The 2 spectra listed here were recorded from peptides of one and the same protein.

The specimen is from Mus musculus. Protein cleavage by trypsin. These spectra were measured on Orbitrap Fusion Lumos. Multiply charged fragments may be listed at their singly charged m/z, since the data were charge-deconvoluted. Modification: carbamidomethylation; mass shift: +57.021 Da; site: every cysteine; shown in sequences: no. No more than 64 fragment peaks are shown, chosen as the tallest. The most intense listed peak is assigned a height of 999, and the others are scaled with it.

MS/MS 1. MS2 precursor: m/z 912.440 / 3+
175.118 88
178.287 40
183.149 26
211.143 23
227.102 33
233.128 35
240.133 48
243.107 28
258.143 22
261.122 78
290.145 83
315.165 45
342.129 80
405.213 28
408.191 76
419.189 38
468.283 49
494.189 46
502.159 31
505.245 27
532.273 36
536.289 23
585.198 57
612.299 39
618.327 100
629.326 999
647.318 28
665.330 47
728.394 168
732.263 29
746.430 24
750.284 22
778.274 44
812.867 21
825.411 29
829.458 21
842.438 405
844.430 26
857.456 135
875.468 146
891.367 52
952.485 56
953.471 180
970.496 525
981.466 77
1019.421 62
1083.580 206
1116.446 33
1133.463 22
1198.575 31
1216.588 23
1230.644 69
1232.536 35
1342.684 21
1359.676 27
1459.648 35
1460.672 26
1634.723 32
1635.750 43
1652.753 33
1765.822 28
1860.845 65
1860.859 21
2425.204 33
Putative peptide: EKPYFPIPEDCT(+27.99)FIQNVPLEDR (good, 90%)
Peaks accounted for: y1 175.118, int. PI-28 183.149, int. PI 211.143, int. PE 227.102, int. PY-28 233.128, b2-18 240.133, int. QN 243.107, b2 258.143, int. PY 261.122, y2 290.145, y5(2+) 315.165, int. PED 342.129, int. PYF 408.191, y3 419.189, int. PEDC 502.159, int. PYFP 505.245, y4 532.273, int. KPYF 536.289, y5-17 612.299, int. PYFPI 618.327, y5 629.326, b5-18 647.318, b5 665.330, y6 728.394, int. PEDCT(+27.99)F 778.274, y7-17 825.411, y7 842.438, b7-18 857.456, b7 875.468, y8-18 952.485, y8-17 953.471, y8 970.496, y9 1083.580, b10-18 1198.575, b10 1216.588, y10 1230.644, b14 1765.822, y15 1860.845

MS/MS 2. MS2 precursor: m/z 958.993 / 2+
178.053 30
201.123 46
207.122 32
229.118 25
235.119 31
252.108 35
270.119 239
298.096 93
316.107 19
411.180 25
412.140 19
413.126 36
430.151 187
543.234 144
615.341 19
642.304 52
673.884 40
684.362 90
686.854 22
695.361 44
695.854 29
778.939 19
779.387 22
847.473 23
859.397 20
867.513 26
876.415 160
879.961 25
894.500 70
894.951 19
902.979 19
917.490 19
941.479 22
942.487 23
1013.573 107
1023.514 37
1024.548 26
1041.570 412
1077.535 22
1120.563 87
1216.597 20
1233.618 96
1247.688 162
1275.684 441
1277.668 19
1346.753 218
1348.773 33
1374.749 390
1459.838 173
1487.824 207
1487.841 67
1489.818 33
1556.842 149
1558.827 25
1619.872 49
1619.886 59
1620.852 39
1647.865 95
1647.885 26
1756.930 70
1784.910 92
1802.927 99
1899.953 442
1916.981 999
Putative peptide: EVLADRPLFPHVLCHN (firm, 99%)
Peaks accounted for: a2 201.123, int. PH-28 207.122, b2 229.118, int. PH 235.119, y2-18 252.108, y2 270.119, int. CH 298.096, int. LCH 411.180, y3-18 412.140, y3-17 413.126, y3 430.151, y4 543.234, y5 642.304, b6 684.362, y11-17(2+) 686.854, y11(2+) 695.361, y13-18(2+) 779.387, y7 876.415, b8 894.500, a9 1013.573, b9-17 1024.548, b9 1041.570, y10-17 1216.597, y10 1233.618, a11 1247.688, b11 1275.684, a12 1346.753, b12 1374.749, a13 1459.838, b13 1487.841, a14 1619.872, b14 1647.865, a15 1756.930, b15 1784.910, p 1916.981

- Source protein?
  Heterogeneous nuclear ribonucleoprotein U (Hnrnpu, Q8VEK3).

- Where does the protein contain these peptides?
  EVLADRPLFPHVLCHN (413-428), EKPYFPIPEDCTFIQNVPLEDR (439-460).

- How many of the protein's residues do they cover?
  38 of 800 amino acid residues (5%).